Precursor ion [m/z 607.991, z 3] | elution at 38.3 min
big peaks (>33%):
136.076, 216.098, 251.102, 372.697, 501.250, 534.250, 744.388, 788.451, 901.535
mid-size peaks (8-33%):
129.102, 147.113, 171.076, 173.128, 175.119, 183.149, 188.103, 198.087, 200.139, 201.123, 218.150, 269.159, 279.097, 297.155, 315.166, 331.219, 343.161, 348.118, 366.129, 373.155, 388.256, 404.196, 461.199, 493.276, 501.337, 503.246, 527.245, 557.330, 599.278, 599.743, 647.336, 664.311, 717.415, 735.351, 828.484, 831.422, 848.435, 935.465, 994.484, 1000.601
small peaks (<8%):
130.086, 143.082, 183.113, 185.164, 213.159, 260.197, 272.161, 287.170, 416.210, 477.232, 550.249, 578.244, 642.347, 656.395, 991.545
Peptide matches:
1. SKDIIVTAYSPLGSGDAK, probability 99%
Intensity explained: 34% | Bonds covered: 10 of 17 | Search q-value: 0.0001 | Species: Psylliodes chrysocephalus | Order taken from the database: S1-I5, T7-A8, S14-D16
Interpreted peaks: 744.388 [y8], 136.076 [imm(Y)], 534.250 [y6], 372.697 [y8++], 315.166 [y3-H2O], 831.422 [y9], 828.484 [b8], 647.336 [y7], 218.150 [y2], 201.123 [y2-NH3], 129.102 [y1-H2O], 527.245 [PLGSGD internal], 994.484 [y10], 200.139 [y2-H2O], 147.113 [y1], 557.330 [b5], 272.161 [VTA internal], 656.395 [b6], 416.210 [y9++], 130.086 [y1-NH3], 991.545 [b9], 477.232 [y5]
Apparently also in the isolation window: DYSLAYPPC(+57.02)K, charge 2, m/z 607.28; its peaks: 279.097 [b2], 366.129 [b3], 404.196 [y3], 501.250 [y4], 550.249 [b5], 664.311 [y5], 735.351 [y6], 848.435 [y7], 935.465 [y8]

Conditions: Species of origin: Psylliodes chrysocephalus. Recorded for this sample: material: whole body, adult females (pool of 4). Proteins were digested with trypsin. Recorded with HCD fragmentation (instrument: Q Exactive).